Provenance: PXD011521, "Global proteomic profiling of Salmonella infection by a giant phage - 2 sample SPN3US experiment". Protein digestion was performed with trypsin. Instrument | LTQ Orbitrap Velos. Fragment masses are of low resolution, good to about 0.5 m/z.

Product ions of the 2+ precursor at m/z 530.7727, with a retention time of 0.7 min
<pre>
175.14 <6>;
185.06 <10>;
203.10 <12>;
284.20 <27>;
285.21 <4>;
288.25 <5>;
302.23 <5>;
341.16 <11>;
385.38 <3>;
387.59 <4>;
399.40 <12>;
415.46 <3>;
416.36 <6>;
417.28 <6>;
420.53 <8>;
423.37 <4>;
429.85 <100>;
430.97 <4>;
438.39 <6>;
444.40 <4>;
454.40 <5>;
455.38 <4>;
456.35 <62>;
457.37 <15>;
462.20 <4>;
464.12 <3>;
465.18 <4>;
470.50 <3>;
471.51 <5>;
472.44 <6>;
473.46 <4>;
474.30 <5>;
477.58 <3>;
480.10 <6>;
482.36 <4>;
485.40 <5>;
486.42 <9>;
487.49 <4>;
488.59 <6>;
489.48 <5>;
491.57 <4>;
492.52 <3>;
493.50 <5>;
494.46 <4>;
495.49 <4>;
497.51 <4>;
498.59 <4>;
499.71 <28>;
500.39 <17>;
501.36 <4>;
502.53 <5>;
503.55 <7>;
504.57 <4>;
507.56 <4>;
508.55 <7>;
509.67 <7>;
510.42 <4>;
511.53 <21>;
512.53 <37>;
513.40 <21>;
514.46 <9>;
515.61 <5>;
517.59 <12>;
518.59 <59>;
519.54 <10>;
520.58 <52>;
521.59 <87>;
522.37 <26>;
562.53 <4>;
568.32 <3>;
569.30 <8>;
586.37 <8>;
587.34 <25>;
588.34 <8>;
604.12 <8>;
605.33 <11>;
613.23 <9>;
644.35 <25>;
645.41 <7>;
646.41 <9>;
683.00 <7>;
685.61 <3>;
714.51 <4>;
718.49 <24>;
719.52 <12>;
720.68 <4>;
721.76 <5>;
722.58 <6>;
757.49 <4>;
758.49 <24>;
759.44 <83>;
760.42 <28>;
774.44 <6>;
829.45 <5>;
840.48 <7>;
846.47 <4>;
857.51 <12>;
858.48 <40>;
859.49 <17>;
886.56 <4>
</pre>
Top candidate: TTVN[Deamidated]GMPALR, 99%
Modifications: deamidation on N4 | Calculated monoisotopic mass: 1059.5383 Da | Mass error: -7.0 ppm | Share of listed intensity explained: 45% | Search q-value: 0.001 | Observed mass: 1059.531 Da | Residues whose order the peaks leave open: P7-A8, L9-R10
Ion assignments: 429.85 is y8++, 521.59 is precursor-H2O++, 759.44 is y7, 456.35 is y4, 858.48 is y8, 760.42 is y7 iso1, 284.20 is b3-H2O, 587.34 is y5, 644.35 is y6, 859.49 is y8 iso1, 457.37 is y4 iso1, 203.10 is b2, 341.16 is y3-H2O, 605.33 is b6, 185.06 is b2-H2O, 645.41 is y6 iso1, 417.28 is b4, 474.30 is b5, 302.23 is b3, 288.25 is y2